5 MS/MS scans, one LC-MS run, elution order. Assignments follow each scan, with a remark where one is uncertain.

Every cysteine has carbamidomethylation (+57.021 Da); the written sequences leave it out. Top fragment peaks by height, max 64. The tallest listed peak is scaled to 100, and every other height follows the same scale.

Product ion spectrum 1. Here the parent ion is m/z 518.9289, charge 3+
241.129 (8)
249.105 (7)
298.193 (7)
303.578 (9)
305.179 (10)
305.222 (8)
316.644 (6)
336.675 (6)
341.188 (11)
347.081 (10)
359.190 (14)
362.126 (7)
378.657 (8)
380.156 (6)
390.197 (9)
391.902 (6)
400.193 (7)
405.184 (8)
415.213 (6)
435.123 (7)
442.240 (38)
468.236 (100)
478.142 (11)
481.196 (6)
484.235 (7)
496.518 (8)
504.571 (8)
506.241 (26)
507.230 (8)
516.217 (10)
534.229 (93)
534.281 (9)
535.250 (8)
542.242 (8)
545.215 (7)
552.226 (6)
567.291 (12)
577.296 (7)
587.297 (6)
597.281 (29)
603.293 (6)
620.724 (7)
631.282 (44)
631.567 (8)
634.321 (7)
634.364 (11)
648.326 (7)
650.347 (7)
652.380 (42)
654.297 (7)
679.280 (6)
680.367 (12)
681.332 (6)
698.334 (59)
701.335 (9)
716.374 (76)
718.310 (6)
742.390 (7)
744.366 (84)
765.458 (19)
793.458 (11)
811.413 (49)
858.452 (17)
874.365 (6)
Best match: TRM(ox)EPIITEYSAK
Match confidence: 0.99
Other contenders: none found
Mods: oxidation on M3
Matched intensity: 56%
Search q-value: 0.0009
Annotation:
241.129 (8) = b2-17
249.105 (7) = n/a
298.193 (7) = n/a
303.578 (9) = n/a
305.179 (10) = y3
305.222 (8) = n/a
316.644 (6) = n/a
336.675 (6) = n/a
341.188 (11) = b3-64
347.081 (10) = n/a
359.190 (14) = n/a
362.126 (7) = n/a
378.657 (8) = n/a
380.156 (6) = n/a
390.197 (9) = n/a
391.902 (6) = n/a
400.193 (7) = n/a
405.184 (8) = b3
415.213 (6) = n/a
435.123 (7) = n/a
442.240 (38) = n/a
468.236 (100) = y4
478.142 (11) = n/a
481.196 (6) = n/a
484.235 (7) = n/a
496.518 (8) = n/a
504.571 (8) = n/a
506.241 (26) = n/a
507.230 (8) = n/a
516.217 (10) = b4-18
534.229 (93) = b4
534.281 (9) = n/a
535.250 (8) = n/a
542.242 (8) = n/a
545.215 (7) = n/a
552.226 (6) = n/a
567.291 (12) = y10-17^2
577.296 (7) = n/a
587.297 (6) = n/a
597.281 (29) = y5
603.293 (6) = n/a
620.724 (7) = n/a
631.282 (44) = b5
631.567 (8) = n/a
634.321 (7) = n/a
634.364 (11) = n/a
648.326 (7) = n/a
650.347 (7) = n/a
652.380 (42) = n/a
654.297 (7) = n/a
679.280 (6) = n/a
680.367 (12) = b6-64
681.332 (6) = n/a
698.334 (59) = y6
701.335 (9) = n/a
716.374 (76) = a6
718.310 (6) = n/a
742.390 (7) = n/a
744.366 (84) = b6
765.458 (19) = n/a
793.458 (11) = n/a
811.413 (49) = y7
858.452 (17) = n/a
874.365 (6) = n/a

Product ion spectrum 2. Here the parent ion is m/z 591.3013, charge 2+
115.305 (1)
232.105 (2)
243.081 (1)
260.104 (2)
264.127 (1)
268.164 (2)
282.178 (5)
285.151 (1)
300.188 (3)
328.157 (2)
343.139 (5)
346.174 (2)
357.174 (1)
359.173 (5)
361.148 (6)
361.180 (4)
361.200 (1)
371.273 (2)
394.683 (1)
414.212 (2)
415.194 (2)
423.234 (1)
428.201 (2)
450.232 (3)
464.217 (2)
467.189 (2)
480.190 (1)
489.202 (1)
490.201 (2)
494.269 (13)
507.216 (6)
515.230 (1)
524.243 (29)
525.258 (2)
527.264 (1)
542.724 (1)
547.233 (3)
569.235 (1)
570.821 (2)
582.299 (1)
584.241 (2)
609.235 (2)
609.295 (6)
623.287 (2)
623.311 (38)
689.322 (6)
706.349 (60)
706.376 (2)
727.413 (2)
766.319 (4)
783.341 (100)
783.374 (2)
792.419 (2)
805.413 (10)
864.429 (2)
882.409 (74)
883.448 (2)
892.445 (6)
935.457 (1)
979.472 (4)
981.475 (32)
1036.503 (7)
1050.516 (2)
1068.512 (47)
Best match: ISVVCVYGER
Match confidence: 0.99
Other contenders: none found
Mods: only the fixed ones
Matched intensity: 65%
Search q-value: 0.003
Annotation:
115.305 (1) = n/a
232.105 (2) = n/a
243.081 (1) = n/a
260.104 (2) = VC internal
264.127 (1) = n/a
268.164 (2) = n/a
282.178 (5) = b3-18
285.151 (1) = n/a
300.188 (3) = b3
328.157 (2) = n/a
343.139 (5) = n/a
346.174 (2) = n/a
357.174 (1) = n/a
359.173 (5) = VVC internal
361.148 (6) = n/a
361.180 (4) = y3
361.200 (1) = n/a
371.273 (2) = n/a
394.683 (1) = n/a
414.212 (2) = n/a
415.194 (2) = n/a
423.234 (1) = n/a
428.201 (2) = n/a
450.232 (3) = n/a
464.217 (2) = n/a
467.189 (2) = n/a
480.190 (1) = CVYG internal
489.202 (1) = n/a
490.201 (2) = n/a
494.269 (13) = n/a
507.216 (6) = y4-17
515.230 (1) = n/a
524.243 (29) = y4
525.258 (2) = n/a
527.264 (1) = n/a
542.724 (1) = n/a
547.233 (3) = n/a
569.235 (1) = n/a
570.821 (2) = n/a
582.299 (1) = prec-18^2
584.241 (2) = n/a
609.235 (2) = n/a
609.295 (6) = n/a
623.287 (2) = n/a
623.311 (38) = y5
689.322 (6) = n/a
706.349 (60) = n/a
706.376 (2) = n/a
727.413 (2) = n/a
766.319 (4) = y6-17
783.341 (100) = y6
783.374 (2) = n/a
792.419 (2) = n/a
805.413 (10) = n/a
864.429 (2) = n/a
882.409 (74) = y7
883.448 (2) = n/a
892.445 (6) = n/a
935.457 (1) = n/a
979.472 (4) = n/a
981.475 (32) = y8
1036.503 (7) = n/a
1050.516 (2) = n/a
1068.512 (47) = y9
Further peaks fit a co-eluting peptide: FGSSVPDATFR/2 at m/z 592.29, with y3 423.23, y4 494.27, y5 609.30, y6 706.35, y7 805.41, y8 892.45, y9 979.47, y10 1036.50

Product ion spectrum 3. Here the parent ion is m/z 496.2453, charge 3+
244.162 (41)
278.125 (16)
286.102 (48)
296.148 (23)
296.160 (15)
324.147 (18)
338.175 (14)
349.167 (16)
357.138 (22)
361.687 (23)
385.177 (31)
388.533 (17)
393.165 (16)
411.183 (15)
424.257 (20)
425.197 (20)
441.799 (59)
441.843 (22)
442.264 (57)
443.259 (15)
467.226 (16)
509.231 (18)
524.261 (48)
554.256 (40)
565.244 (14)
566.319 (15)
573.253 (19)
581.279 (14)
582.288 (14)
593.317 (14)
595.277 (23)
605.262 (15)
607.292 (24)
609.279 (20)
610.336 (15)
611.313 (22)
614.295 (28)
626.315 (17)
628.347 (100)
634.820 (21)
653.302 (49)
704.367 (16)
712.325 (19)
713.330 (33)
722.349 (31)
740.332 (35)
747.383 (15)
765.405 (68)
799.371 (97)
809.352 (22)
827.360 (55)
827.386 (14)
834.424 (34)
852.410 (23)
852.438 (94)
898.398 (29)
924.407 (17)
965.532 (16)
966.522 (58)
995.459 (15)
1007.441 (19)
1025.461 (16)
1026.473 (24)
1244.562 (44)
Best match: FASSELSHWPTPK
Match confidence: 0.99
Other contenders: none found
Mods: none
Matched intensity: 35%
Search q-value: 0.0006
Annotation:
244.162 (41) = y2
278.125 (16) = n/a
286.102 (48) = n/a
296.148 (23) = n/a
296.160 (15) = PTP internal
324.147 (18) = n/a
338.175 (14) = n/a
349.167 (16) = n/a
357.138 (22) = n/a
361.687 (23) = n/a
385.177 (31) = n/a
388.533 (17) = n/a
393.165 (16) = n/a
411.183 (15) = n/a
424.257 (20) = y4-18
425.197 (20) = n/a
441.799 (59) = n/a
441.843 (22) = n/a
442.264 (57) = y4
443.259 (15) = n/a
467.226 (16) = ELSH internal
509.231 (18) = n/a
524.261 (48) = LSHW internal
554.256 (40) = n/a
565.244 (14) = n/a
566.319 (15) = n/a
573.253 (19) = n/a
581.279 (14) = n/a
582.288 (14) = y10-18^2
593.317 (14) = n/a
595.277 (23) = n/a
605.262 (15) = n/a
607.292 (24) = n/a
609.279 (20) = n/a
610.336 (15) = y5-18
611.313 (22) = y5-17
614.295 (28) = n/a
626.315 (17) = y11-17^2
628.347 (100) = y5
634.820 (21) = y11^2
653.302 (49) = n/a
704.367 (16) = n/a
712.325 (19) = n/a
713.330 (33) = n/a
722.349 (31) = b7
740.332 (35) = n/a
747.383 (15) = y6-18
765.405 (68) = y6
799.371 (97) = n/a
809.352 (22) = n/a
827.360 (55) = n/a
827.386 (14) = n/a
834.424 (34) = y7-18
852.410 (23) = n/a
852.438 (94) = y7
898.398 (29) = n/a
924.407 (17) = n/a
965.532 (16) = y8
966.522 (58) = n/a
995.459 (15) = n/a
1007.441 (19) = n/a
1025.461 (16) = n/a
1026.473 (24) = n/a
1244.562 (44) = n/a

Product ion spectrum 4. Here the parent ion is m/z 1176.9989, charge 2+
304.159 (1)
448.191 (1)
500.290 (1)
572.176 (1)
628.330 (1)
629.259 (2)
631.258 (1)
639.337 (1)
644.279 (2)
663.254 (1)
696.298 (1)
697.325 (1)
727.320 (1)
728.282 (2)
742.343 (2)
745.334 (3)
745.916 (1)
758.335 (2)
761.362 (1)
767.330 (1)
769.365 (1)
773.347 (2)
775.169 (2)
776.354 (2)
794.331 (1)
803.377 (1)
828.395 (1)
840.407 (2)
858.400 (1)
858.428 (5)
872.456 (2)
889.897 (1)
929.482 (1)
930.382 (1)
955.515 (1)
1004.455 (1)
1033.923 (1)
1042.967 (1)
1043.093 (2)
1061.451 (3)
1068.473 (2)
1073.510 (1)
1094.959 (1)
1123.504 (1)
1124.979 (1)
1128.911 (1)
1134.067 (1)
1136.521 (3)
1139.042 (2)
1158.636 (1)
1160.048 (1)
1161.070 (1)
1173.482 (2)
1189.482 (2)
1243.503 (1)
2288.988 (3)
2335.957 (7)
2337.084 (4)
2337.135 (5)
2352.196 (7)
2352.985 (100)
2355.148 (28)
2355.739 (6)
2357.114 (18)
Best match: EMGLTDLFQESGDFSGM(ox)TSER
Match confidence: 0.35
Other contenders: EM(ox)GLTDLFQESGDFSGMTSER [0.25]; something else [0.40]
Positional isomers that this scan does not fully resolve.
Annotation for the leading candidate:
304.159 (1) = y2
448.191 (1) = n/a
500.290 (1) = n/a
572.176 (1) = n/a
628.330 (1) = n/a
629.259 (2) = b6-18
631.258 (1) = n/a
639.337 (1) = n/a
644.279 (2) = n/a
663.254 (1) = n/a
696.298 (1) = y6
697.325 (1) = n/a
727.320 (1) = n/a
728.282 (2) = n/a
742.343 (2) = b7-18
745.334 (3) = n/a
745.916 (1) = n/a
758.335 (2) = n/a
761.362 (1) = n/a
767.330 (1) = n/a
769.365 (1) = n/a
773.347 (2) = n/a
775.169 (2) = n/a
776.354 (2) = n/a
794.331 (1) = n/a
803.377 (1) = n/a
828.395 (1) = n/a
840.407 (2) = n/a
858.400 (1) = n/a
858.428 (5) = n/a
872.456 (2) = n/a
889.897 (1) = n/a
929.482 (1) = n/a
930.382 (1) = y8
955.515 (1) = n/a
1004.455 (1) = n/a
1033.923 (1) = n/a
1042.967 (1) = n/a
1043.093 (2) = n/a
1061.451 (3) = n/a
1068.473 (2) = n/a
1073.510 (1) = n/a
1094.959 (1) = n/a
1123.504 (1) = n/a
1124.979 (1) = n/a
1128.911 (1) = n/a
1134.067 (1) = n/a
1136.521 (3) = n/a
1139.042 (2) = n/a
1158.636 (1) = n/a
1160.048 (1) = n/a
1161.070 (1) = n/a
1173.482 (2) = n/a
1189.482 (2) = y11
1243.503 (1) = n/a
2288.988 (3) = n/a
2335.957 (7) = n/a
2337.084 (4) = n/a
2337.135 (5) = n/a
2352.196 (7) = n/a
2352.985 (100) = prec
2355.148 (28) = n/a
2355.739 (6) = n/a
2357.114 (18) = n/a

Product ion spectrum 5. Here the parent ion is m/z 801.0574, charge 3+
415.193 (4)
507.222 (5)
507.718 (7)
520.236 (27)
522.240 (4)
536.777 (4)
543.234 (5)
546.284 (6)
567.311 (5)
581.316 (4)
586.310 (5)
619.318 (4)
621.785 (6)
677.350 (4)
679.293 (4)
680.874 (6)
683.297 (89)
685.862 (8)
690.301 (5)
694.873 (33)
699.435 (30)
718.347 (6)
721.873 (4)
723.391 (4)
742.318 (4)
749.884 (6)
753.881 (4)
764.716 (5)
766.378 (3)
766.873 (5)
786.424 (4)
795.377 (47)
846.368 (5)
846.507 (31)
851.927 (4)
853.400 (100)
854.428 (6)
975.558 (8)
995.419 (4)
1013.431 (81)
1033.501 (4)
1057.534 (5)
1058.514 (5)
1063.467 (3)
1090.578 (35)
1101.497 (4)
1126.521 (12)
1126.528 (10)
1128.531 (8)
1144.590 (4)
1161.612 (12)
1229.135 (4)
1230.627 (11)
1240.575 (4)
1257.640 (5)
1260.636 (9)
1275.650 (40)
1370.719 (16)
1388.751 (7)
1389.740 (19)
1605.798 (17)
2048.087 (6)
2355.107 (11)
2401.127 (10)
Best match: KLGLSSLFEDANLCGLYSEER
Match confidence: 0.99
Other contenders: none found
Mods: only the fixed ones
Matched intensity: 75%
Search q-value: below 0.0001
Annotation:
415.193 (4) = y3-18
507.222 (5) = y8^2
507.718 (7) = n/a
520.236 (27) = y4
522.240 (4) = n/a
536.777 (4) = b10-18^2
543.234 (5) = n/a
546.284 (6) = n/a
567.311 (5) = n/a
581.316 (4) = b11^2
586.310 (5) = n/a
619.318 (4) = n/a
621.785 (6) = n/a
677.350 (4) = n/a
679.293 (4) = n/a
680.874 (6) = n/a
683.297 (89) = y5
685.862 (8) = b13-18^2
690.301 (5) = n/a
694.873 (33) = b13^2
699.435 (30) = b7
718.347 (6) = n/a
721.873 (4) = n/a
723.391 (4) = n/a
742.318 (4) = n/a
749.884 (6) = n/a
753.881 (4) = n/a
764.716 (5) = n/a
766.378 (3) = b14-17^2
766.873 (5) = b14-17^2 M+1
786.424 (4) = n/a
795.377 (47) = prec-17^3
846.368 (5) = n/a
846.507 (31) = b8
851.927 (4) = n/a
853.400 (100) = y7
854.428 (6) = n/a
975.558 (8) = b9
995.419 (4) = y8-18
1013.431 (81) = y8
1033.501 (4) = n/a
1057.534 (5) = n/a
1058.514 (5) = n/a
1063.467 (3) = n/a
1090.578 (35) = b10
1101.497 (4) = n/a
1126.521 (12) = y9
1126.528 (10) = n/a
1128.531 (8) = y20-17^2
1144.590 (4) = b11-17
1161.612 (12) = b11
1229.135 (4) = n/a
1230.627 (11) = n/a
1240.575 (4) = y10
1257.640 (5) = b12-18
1260.636 (9) = n/a
1275.650 (40) = b12
1370.719 (16) = b13-18
1388.751 (7) = b13
1389.740 (19) = n/a
1605.798 (17) = b15
2048.087 (6) = n/a
2355.107 (11) = n/a
2401.127 (10) = n/a

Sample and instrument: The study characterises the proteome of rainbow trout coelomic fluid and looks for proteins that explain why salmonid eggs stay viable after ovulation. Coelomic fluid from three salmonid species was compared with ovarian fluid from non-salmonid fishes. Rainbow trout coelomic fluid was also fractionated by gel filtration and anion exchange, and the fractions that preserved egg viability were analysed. Digested with trypsin. The data come from timsTOF Pro.